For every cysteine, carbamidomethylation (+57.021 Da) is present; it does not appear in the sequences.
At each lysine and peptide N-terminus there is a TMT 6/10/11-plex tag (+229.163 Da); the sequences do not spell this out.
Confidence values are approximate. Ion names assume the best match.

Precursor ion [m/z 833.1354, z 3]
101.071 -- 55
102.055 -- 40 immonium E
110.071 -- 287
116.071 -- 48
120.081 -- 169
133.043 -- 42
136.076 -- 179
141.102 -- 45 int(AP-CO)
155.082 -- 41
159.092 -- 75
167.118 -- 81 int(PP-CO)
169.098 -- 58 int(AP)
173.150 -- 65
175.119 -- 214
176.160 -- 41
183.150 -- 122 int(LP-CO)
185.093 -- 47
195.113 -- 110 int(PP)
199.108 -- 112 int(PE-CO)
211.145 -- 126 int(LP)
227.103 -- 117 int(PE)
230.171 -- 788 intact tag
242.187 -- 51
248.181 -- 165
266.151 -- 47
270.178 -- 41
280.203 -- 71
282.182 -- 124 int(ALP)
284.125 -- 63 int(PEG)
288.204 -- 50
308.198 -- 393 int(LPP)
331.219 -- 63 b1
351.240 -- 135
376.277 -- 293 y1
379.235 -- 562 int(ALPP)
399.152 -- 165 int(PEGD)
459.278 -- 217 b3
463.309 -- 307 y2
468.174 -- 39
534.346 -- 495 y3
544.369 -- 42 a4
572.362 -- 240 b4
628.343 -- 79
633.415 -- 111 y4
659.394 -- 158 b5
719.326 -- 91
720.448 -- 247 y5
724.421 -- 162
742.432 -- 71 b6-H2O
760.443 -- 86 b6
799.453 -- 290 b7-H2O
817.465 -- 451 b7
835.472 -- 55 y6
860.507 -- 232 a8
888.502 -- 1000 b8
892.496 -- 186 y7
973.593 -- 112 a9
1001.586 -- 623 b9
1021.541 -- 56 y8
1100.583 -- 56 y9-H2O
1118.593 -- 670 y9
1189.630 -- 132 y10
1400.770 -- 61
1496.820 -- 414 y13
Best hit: TGALSTGALPPLAPEGDSVASK
Posterior probability: 0.99
PTMs: only the fixed ones
Mass error: +0.1 ppm
Share of listed intensity explained: 81%
Bond coverage: 18 of 21
Organism: Homo sapiens
Precursor neutral mass: 2496.384 Da

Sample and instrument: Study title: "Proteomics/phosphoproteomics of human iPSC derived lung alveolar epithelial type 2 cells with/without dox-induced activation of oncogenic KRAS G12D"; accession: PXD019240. The sample was sourced from Homo sapiens. Conditions of this sample: strain: iPSC line with NKX2-1 GFP and SFTPC tdTomato reporters; material: iPSC-derived alveolar epithelial type 2 cells; genotype: doxycycline-inducible KRAS G12D in AAVS1; extract: whole proteome; tmt mix: doxycycline vs vehicle. The peptides result from digestion with trypsin. The instrument in this experiment was Q Exactive HF-X. These are deconvoluted peaks, so an ion of higher charge, the precursor included, can appear at its 1+ m/z.